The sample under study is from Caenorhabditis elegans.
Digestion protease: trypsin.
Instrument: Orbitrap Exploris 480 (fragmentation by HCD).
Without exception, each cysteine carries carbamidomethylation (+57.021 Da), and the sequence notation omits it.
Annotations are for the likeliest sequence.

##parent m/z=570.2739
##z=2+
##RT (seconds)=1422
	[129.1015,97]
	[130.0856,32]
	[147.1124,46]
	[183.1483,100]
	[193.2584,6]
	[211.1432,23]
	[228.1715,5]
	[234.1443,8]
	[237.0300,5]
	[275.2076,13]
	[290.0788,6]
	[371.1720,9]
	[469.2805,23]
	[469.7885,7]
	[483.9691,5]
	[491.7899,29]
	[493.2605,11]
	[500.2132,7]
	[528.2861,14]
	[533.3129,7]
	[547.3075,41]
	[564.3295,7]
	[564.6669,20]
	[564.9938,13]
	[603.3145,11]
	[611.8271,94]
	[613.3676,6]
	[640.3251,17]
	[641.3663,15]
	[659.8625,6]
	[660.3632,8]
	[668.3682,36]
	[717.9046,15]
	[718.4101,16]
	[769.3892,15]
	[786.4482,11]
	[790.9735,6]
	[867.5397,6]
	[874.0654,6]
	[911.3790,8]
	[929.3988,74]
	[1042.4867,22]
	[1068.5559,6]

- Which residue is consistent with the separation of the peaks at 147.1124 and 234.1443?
  Here the gap is 87.0319, a match for serine (S) with its residue mass of 87.0320.

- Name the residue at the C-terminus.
  Lysine, i.e. K.

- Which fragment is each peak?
  y1 +K 147.1124; y2 +S 234.1443; y5 +SAT 493.2605; y6 +F 640.3251; y8 +CE 929.3988; y9 +I 1042.4867; b2 +PI 211.1432; b3 +C 371.1720; b4 +E 500.2132; y1-H2O 129.1015; y1-NH3 130.0856; y8-H2O 911.3790; a2 183.1483

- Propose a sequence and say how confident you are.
  PICEFSATSK - 0.99